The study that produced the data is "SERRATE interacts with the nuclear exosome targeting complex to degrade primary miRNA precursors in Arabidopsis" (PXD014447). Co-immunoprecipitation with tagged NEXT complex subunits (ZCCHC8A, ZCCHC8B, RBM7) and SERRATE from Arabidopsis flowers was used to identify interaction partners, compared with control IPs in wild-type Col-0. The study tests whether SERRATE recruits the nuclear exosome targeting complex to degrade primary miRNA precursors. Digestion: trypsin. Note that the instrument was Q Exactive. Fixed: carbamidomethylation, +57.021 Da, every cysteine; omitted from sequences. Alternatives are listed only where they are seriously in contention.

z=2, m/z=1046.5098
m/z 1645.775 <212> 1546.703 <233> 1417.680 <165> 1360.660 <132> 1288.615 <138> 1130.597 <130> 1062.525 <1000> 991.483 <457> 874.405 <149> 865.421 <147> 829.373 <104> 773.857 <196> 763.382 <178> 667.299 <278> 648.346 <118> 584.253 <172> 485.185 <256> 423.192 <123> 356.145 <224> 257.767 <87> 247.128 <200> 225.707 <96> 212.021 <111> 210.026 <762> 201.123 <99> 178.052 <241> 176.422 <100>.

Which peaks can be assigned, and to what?
y2: 247.128
b5: 648.346
b6: 763.382
b8: 991.483
b9: 1062.525
b11: 1288.615
b12: 1417.680
b13: 1546.703
b13^2: 773.857
b14: 1645.775
internal-VT: 201.123
internal-PEE: 356.145
internal-PEEEV: 584.253

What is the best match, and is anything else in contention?
- LRSYQDLDAPEEEVTVID: 99%

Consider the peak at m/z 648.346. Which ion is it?
The signal at m/z 648.346 is annotated b5: the first 5 residues (LRSYQ), charge 1+.